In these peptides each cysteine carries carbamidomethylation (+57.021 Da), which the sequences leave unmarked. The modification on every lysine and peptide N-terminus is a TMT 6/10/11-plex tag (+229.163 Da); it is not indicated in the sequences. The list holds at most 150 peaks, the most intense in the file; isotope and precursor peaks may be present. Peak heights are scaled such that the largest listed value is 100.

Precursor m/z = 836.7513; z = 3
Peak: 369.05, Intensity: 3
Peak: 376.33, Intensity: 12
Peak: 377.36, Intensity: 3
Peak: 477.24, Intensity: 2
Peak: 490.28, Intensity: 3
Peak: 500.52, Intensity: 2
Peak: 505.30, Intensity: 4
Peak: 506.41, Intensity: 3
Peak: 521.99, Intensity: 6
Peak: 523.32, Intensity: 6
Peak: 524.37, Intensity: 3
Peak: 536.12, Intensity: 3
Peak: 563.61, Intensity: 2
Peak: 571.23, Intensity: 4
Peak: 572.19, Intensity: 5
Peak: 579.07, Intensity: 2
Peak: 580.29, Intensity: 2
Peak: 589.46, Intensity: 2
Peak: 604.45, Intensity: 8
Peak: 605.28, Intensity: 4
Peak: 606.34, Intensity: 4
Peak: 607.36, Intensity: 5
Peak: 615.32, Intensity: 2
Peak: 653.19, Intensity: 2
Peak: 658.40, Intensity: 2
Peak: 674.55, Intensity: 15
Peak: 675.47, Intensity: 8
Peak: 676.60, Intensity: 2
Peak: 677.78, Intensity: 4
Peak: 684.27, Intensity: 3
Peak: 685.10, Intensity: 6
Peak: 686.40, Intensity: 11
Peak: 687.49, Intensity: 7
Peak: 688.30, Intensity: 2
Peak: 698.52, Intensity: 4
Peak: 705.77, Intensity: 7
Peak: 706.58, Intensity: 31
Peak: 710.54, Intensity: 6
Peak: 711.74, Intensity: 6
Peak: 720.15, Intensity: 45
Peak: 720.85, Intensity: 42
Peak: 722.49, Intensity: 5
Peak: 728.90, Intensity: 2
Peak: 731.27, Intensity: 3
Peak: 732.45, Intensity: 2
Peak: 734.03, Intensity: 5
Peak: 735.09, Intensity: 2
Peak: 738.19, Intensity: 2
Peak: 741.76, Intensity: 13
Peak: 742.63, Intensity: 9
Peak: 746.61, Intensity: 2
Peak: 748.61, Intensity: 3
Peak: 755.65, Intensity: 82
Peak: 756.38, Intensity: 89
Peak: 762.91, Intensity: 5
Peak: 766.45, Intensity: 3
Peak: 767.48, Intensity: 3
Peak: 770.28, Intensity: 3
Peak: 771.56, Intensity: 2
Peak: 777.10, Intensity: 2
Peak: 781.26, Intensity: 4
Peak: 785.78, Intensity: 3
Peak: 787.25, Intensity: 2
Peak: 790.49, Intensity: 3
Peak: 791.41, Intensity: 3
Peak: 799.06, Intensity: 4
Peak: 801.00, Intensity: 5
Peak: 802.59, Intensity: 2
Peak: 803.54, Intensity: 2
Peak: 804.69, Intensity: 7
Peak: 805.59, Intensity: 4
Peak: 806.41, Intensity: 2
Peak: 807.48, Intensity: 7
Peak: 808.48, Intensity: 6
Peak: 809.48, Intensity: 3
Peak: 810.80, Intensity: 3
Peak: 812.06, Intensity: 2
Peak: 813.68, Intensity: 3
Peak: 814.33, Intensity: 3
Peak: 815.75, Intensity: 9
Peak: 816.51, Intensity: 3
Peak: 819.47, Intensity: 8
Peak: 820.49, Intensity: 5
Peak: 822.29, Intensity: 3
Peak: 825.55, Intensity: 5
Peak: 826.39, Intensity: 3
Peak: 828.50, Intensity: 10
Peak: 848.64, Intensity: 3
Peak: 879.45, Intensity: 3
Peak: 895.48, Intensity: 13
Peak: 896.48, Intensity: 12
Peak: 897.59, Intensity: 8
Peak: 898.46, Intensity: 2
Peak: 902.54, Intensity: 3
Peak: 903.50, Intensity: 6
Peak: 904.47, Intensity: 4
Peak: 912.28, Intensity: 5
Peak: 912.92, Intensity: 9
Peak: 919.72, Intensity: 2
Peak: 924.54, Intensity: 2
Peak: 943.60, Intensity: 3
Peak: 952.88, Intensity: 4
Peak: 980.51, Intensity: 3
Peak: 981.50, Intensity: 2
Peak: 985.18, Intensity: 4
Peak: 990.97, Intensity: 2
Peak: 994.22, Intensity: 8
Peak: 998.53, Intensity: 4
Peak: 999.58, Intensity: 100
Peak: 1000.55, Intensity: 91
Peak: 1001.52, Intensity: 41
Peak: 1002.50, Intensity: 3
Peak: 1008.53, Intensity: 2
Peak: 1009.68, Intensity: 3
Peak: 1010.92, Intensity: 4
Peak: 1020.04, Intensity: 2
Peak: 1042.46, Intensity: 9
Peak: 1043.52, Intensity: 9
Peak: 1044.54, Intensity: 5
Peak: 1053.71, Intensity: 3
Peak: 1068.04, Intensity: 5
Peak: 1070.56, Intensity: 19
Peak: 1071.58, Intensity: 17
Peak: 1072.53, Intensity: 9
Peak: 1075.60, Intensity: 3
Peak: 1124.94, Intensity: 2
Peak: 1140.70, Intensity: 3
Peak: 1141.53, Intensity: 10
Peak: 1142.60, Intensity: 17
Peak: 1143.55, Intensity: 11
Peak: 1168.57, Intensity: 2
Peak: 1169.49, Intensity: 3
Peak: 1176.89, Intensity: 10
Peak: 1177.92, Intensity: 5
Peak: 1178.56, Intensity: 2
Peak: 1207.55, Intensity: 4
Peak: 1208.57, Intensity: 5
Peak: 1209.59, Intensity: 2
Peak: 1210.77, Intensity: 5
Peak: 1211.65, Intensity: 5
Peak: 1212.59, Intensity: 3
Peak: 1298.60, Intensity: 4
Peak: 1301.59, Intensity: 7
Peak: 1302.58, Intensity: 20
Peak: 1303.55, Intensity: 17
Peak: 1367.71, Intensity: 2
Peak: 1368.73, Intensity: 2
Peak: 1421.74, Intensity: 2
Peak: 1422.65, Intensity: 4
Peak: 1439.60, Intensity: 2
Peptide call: MEYLEFVCHAPSEYFK
Estimated confidence: near certain, 99%
Alternatives: -
Molecular formula: C111[13C]8H172N22[15N]2O31S2
Monoisotopic mass: 2507.2271 Da
Matched intensity: 28%
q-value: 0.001
Source protein: GATA zinc finger domain-containing protein 1 (GATAD1, Q8WUU5)
Position in protein: 216-231
Observed mass: 2507.232 Da
Peak assignments: 999.58 y6+, 755.65 b10++, 720.15 b9++, 1070.56 y7+, 895.48 b5+, 376.33 y1+, 686.40 y3+, 1141.53 b7+, 1042.46 b6+, 604.45 y8++, 1301.59 b8+, 523.32 y2+, 1207.55 y8+, 490.28 b2+, 766.45 b4+, 902.54 y5+, 377.36 y1+ 13C, 1367.71 y9+

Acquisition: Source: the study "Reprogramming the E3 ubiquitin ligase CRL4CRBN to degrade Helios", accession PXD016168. The sample was taken from Homo sapiens. Digested with trypsin. Fragmentation by CID; spectra measured on Orbitrap Fusion Lumos. Fragment masses are of low resolution, good to about 0.5 m/z.